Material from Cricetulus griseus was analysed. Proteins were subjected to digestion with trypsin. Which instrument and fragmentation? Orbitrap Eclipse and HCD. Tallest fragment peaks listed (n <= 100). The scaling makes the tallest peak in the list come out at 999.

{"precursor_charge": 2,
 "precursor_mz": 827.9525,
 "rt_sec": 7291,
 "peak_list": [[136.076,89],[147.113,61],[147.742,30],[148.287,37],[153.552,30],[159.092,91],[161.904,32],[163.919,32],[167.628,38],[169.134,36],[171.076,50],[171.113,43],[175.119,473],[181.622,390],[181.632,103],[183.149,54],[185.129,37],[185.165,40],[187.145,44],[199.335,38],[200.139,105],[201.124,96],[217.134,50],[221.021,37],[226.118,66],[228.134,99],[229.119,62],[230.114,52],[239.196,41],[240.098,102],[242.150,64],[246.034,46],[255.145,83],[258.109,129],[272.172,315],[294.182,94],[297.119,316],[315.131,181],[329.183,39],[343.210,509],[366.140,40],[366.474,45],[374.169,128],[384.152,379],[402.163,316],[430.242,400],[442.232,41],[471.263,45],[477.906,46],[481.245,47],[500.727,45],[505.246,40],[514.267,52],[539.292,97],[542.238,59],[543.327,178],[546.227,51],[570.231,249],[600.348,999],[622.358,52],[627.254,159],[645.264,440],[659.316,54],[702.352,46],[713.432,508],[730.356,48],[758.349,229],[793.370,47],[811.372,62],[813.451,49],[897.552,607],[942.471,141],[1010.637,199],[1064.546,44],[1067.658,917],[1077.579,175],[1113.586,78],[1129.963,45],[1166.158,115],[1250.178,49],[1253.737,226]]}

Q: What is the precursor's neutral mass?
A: From (m/z − 1.00728) × 2 we get 1653.890 Da.

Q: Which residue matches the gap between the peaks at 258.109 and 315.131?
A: They sit 57.022 apart, and that matches glycine (G) (residue mass 57.021).

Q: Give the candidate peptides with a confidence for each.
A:
1) [Acetyl]-GASGSWGLALLGLSAPR (confidence 99%)

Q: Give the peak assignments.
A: 600.35 is y6 | 1067.66 is y11 | 897.55 is y9 | 343.21 is y3 | 713.43 is y7 | 175.12 is y1 | 645.26 is b7 | 430.24 is y4 | 384.15 is b5-18 | 297.12 is b4-18 | 402.16 is b5 | 272.17 is y2 | 570.23 is b6-18 | 758.35 is b8 | 1253.74 is y12 | 1010.64 is y10 | 315.13 is b4 | 543.33 is y5 | 627.25 is b7-18 | 942.47 is b10 | 258.11 is b3 | 374.17 is a5 | 240.10 is b3-18 | 201.12 is int(LS) | 159.09 is Imm-W | 255.15 is y2-17 | 242.15 is int(GLA) | 811.37 is b9-18 | 230.11 is a3 | 171.08 is b2 | 730.36 is a8 | 171.11 is int(GL) | 329.18 is int(GLSA) | 185.13 is int(LA)

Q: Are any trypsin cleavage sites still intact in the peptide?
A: Count: 0.